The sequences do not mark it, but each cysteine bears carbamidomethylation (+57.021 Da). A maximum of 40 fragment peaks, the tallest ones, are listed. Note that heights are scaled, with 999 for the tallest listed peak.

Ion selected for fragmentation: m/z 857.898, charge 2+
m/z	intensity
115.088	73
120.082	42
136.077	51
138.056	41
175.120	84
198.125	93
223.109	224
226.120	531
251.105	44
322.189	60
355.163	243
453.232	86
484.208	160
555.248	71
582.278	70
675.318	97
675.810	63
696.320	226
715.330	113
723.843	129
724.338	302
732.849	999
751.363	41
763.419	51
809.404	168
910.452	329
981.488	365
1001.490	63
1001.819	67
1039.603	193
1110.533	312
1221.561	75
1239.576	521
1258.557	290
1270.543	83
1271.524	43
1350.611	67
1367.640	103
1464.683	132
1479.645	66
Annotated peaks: 120.082 is imm. F; 136.077 is imm. Y; 175.120 is y1; 198.125 is PQ-28 internal; 223.109 is a2; 226.120 is PQ internal; 251.105 is b2; 322.189 is y2; 355.163 is PQE internal; 453.232 is y3; 484.208 is PQEE internal; 555.248 is PQEEA internal; 582.278 is y4; 675.318 is y11-18^2; 675.810 is y11-17^2; 696.320 is y5; 723.843 is y12-18^2; 724.338 is y12-17^2; 732.849 is y12^2; 809.404 is y6; 910.452 is y7; 981.488 is y8; 1110.533 is y9; 1221.561 is y10-18; 1239.576 is y10; 1350.611 is y11-17; 1367.640 is y11; 1464.683 is y12
Peptide: SYPQEEATLNEMFR
Probability: 99%
PTMs: none; Matched intensity: 83%; Bond coverage: 12 of 13; Protein's organism: Homo sapiens; Order not shown by the fragments: S1-Y2

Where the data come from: Organism of origin: Homo sapiens. Method used for fragmentation: HCD.